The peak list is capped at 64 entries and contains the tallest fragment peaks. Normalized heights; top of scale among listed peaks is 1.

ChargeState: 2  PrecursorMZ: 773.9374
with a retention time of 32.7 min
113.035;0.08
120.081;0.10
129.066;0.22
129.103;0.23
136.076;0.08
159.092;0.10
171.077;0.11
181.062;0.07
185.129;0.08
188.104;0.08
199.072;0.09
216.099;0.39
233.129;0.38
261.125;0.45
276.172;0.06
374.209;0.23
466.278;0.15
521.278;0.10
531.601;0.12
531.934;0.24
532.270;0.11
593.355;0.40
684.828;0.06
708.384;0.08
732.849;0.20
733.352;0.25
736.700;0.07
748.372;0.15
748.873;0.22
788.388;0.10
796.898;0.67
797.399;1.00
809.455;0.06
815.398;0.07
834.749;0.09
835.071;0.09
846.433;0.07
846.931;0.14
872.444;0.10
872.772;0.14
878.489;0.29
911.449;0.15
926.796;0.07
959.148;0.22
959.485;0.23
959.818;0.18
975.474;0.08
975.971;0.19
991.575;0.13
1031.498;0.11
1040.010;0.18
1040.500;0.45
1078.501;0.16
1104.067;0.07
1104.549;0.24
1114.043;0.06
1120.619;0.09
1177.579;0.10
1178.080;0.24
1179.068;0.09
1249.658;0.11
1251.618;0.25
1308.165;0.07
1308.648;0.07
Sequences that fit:
* ALIEELGLDPHLAR 0.90
PTMs: none; Mass error: +5.7 ppm; Share of listed intensity explained: 10%; Bond coverage: 7 of 13; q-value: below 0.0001; Source protein: Glycogen synthase (glgA, Q729V4); Protein positions: 286-299; Species: Nitratidesulfovibrio vulgaris
Interpreted peaks:
b2: 185.129
y5: 593.355
y6: 708.384
y8: 878.489
y9: 991.575
y10: 1120.619
y11: 1249.658

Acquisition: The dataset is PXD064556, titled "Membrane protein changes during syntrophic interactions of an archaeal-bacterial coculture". Species in the dataset: Nitratidesulfovibrio vulgaris str. Hildenborough and Methanococcus maripaludis S2. The sample was digested using trypsin. Acquisition: HCD on Orbitrap Exploris 480.